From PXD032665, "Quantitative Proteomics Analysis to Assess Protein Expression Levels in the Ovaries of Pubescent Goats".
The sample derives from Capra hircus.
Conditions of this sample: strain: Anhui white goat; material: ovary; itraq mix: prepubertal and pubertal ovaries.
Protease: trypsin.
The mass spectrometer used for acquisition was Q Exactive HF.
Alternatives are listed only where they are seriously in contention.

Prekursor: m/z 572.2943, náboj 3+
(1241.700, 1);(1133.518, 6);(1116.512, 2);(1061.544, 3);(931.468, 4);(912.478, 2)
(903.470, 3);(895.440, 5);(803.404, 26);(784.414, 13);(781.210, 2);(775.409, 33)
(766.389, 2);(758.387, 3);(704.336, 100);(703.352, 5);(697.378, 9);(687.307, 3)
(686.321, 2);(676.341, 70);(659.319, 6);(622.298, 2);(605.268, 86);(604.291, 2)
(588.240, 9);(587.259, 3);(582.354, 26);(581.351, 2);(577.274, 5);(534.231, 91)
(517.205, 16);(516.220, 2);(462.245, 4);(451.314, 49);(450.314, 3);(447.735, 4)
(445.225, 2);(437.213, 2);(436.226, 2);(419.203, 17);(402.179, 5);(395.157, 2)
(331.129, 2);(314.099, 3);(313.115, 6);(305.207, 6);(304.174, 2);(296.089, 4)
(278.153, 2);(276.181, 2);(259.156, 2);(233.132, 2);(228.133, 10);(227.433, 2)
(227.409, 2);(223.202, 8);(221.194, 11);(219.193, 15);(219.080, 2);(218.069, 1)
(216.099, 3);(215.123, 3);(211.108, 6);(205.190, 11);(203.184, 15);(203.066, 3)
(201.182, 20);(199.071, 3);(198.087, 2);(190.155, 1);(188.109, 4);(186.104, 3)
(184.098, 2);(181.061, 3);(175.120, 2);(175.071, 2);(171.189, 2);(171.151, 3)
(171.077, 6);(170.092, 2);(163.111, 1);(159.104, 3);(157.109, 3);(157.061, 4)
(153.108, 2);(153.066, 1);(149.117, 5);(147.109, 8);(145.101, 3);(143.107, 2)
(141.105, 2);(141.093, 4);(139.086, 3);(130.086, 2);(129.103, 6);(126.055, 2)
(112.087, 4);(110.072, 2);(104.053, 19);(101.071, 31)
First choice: RFDDAVVQSDMK[iTRAQ8plex] (firm)
PTMs: an iTRAQ 8-plex tag on K12
Formula: C66[13C]7H119N20[15N]O24S
Bond coverage: 10 of 11
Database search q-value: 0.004
Precursor neutral mass: 1713.861 Da
Assigned peaks: y1+ 451.31 | y2+ 582.35 | y3+ 697.38 | y4+ 784.41 | y5+ 912.48 | b2+ 304.17 | b3+ 419.20 | b4+ 534.23 | b5+ 605.27 | b6+ 704.34 | b7+ 803.40 | b8+ 931.47 | b10+ 1133.52 | y5-NH3+ 895.44 | y5-H2O++ 447.74 | b3-NH3+ 402.18 | b4-H2O+ 516.22 | b4-NH3+ 517.21 | b5-H2O+ 587.26 | b5-NH3+ 588.24 | b6-H2O+ 686.32 | b6-NH3+ 687.31 | b10-NH3+ 1116.51 | a2+ 276.18 | a5+ 577.27 | a6+ 676.34 | a7+ 775.41 | a8+ 903.47 | internal SD-CO 175.07 | internal QS-H2O 198.09 | internal SD 203.07 | internal QS 216.10 | internal VQ 228.13 | Imm-Q 101.07 | Imm-M 104.05 | Imm-R-NH3 112.09